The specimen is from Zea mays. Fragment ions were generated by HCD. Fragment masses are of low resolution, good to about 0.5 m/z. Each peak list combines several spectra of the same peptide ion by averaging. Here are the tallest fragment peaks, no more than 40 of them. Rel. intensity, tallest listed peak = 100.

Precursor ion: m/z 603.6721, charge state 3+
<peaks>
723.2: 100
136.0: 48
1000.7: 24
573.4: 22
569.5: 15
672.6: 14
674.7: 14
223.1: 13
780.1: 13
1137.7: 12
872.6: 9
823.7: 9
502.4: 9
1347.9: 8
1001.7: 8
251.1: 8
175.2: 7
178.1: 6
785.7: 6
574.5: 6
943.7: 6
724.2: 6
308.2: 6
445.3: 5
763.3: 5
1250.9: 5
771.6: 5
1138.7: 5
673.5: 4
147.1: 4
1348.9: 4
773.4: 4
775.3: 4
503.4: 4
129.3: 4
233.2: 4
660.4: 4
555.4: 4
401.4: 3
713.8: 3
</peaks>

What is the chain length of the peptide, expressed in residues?
Peptide length = 17 residues.

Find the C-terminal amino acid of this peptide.
Arginine [R].

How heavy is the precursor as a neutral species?
1807.994 Da, calculated as (m/z − 1.00728) × 3.

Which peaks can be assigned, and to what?
y1 175.2, b2-H2O 233.2, b2 251.1, y3 401.4, b4-NH3 445.3, y4 502.4, y4 isotope 503.4, y5-H2O 555.4, b11²⁺ or y11²⁺ 569.5, y5 573.4, y5 isotope 574.5, y6 672.6, y6 isotope 673.5, y13²⁺ 674.7, y14²⁺ 723.2, y15²⁺ 780.1, y7 785.7, y16²⁺ 823.7, y8 872.6, y9 943.7, y10 1000.7, y10 isotope 1001.7, y11 or b11 1137.7, y12 1250.9, y13 1347.9, y13 isotope 1348.9

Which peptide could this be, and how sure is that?
YSNPPLHGASIVATILR [high]